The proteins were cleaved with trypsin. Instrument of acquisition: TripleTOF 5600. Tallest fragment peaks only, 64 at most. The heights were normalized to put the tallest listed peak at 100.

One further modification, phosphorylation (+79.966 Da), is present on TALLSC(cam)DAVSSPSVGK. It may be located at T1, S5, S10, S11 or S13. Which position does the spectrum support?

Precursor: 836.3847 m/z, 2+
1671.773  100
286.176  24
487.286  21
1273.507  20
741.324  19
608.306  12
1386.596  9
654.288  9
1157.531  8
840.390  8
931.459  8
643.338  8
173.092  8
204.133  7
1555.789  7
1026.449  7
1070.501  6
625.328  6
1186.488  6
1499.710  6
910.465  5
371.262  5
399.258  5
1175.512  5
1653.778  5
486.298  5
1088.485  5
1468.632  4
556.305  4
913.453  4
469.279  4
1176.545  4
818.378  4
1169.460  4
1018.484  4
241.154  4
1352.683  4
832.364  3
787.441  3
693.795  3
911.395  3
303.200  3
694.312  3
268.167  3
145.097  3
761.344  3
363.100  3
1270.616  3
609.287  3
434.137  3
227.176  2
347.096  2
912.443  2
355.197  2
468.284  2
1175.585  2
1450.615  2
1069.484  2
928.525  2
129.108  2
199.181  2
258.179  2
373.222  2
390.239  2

The modified site is S11, giving TALLSC(cam)DAVSS(ph)PSVGK. The assignment to S11 agrees with y6+ at 654.288 and b10+ at 1018.484, while the assignment to S10 does not. A modification at S11 accounts for y4+ at 390.239 and y5+ at 487.286, whereas one at S13 does not. The site that agrees with y6+ at 654.288, y8+ at 840.390 and b9+ at 931.459 is S11 and not S5.

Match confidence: 99%
Peak identities:
a2+: 145.097
b2+: 173.092
int LL-CO: 199.181
y2+: 204.133
int LL: 227.176
a3+: 258.179
b3-H2O+: 268.167
b3+: 286.176
y3+: 303.200
a4+: 371.262
y4+: 390.239
b4+: 399.258
int SC(cam)DA: 434.137
b5-H2O+: 468.284
y5-H2O+: 469.279
b5+: 486.298
y5+: 487.286
y6-H3PO4+: 556.305
y7-H3PO4+: 643.338
y6+: 654.288
y13++: 693.795
y7+: 741.324
b7+: 761.344
y8+: 840.390
b9-H2O+: 913.453
b9+: 931.459
b10+: 1018.484
y10+: 1026.449
y11-H3PO4+: 1088.485
y11-NH3+: 1169.460
y11+: 1186.488
y12+: 1273.507
y13+: 1386.596
b14-H2O+: 1450.615
b14+: 1468.632
y14+: 1499.710
p+: 1671.773